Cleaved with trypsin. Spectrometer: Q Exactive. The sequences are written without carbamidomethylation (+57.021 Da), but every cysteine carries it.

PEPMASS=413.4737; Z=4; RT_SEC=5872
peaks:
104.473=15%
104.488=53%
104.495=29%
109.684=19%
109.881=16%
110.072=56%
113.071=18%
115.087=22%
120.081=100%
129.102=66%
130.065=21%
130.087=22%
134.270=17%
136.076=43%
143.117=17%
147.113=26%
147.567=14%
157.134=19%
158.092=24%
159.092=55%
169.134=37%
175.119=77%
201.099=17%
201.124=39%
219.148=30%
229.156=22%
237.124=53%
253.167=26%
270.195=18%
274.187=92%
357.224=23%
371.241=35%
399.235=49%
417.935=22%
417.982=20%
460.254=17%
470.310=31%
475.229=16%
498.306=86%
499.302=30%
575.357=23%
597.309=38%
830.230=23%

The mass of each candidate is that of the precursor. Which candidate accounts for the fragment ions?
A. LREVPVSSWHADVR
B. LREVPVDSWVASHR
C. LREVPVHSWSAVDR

Option A: LREVPVSSWHADVR. Count of matched b and y ions: 7 for A, 4 for B and 5 for C.

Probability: 99%
Peak labels:
| m/z | ion |
|---|---|
| 110.07 | immonium H |
| 158.09 | y1-NH3 |
| 159.09 | immonium W |
| 175.12 | y1 |
| 253.17 | b2-NH3 |
| 270.20 | b2 |
| 274.19 | y2 |
| 371.24 | a3 |
| 399.24 | b3 |
| 460.25 | y4 |
| 470.31 | a4 |
| 498.31 | b4 |
| 597.31 | y5 |